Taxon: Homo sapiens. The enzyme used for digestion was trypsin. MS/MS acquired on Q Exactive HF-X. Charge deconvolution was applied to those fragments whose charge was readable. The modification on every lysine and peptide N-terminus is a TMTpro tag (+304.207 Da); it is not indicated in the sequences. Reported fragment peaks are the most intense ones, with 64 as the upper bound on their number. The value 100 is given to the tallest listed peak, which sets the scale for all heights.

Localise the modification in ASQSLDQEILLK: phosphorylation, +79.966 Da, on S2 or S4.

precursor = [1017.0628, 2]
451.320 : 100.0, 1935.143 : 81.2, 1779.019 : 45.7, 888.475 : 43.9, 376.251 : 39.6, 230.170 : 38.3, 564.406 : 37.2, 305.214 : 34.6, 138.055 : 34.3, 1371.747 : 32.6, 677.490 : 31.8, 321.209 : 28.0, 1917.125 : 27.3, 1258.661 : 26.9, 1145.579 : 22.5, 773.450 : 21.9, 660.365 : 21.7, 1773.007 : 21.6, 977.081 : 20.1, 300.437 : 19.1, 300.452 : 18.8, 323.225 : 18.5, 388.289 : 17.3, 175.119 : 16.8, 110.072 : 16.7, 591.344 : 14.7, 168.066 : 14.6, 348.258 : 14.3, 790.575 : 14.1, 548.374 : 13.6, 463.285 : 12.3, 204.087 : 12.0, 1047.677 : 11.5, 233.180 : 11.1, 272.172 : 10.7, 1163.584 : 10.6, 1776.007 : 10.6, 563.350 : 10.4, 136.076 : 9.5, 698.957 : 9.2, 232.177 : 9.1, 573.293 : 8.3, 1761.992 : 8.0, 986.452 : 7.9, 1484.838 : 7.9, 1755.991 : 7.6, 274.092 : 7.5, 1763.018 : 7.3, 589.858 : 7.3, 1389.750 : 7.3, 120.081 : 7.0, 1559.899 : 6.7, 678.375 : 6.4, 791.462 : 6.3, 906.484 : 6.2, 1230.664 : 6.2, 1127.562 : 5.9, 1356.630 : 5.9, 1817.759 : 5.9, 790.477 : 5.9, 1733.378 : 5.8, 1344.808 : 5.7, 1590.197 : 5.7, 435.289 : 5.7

There is a fit between b2 at 463.285 and b3 at 591.344 and S4, and none between b2 at 463.285 and b3 at 591.344 and S2. The site is S4: ASQS[Phospho]LDQEILLK.

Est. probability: 99%
Labelled peaks: 451.320: y1 | 564.406: y2 | 677.490: y3 | 790.575: y4 | 1047.677: y6 | 376.251: b1 | 463.285: b2 | 591.344: b3 | 986.452: b6 | 1356.630: b9 | 1344.808: y9-H3PO4 | 1559.899: y11-H3PO4 | 660.365: b4-H3PO4 | 773.450: b5-H3PO4 | 888.475: b6-H3PO4 | 1145.579: b8-H3PO4 | 1258.661: b9-H3PO4 | 1371.747: b10-H3PO4 | 1484.838: b11-H3PO4 | 348.258: a1 | 435.289: a2 | 563.350: a3 | 305.214: intact tag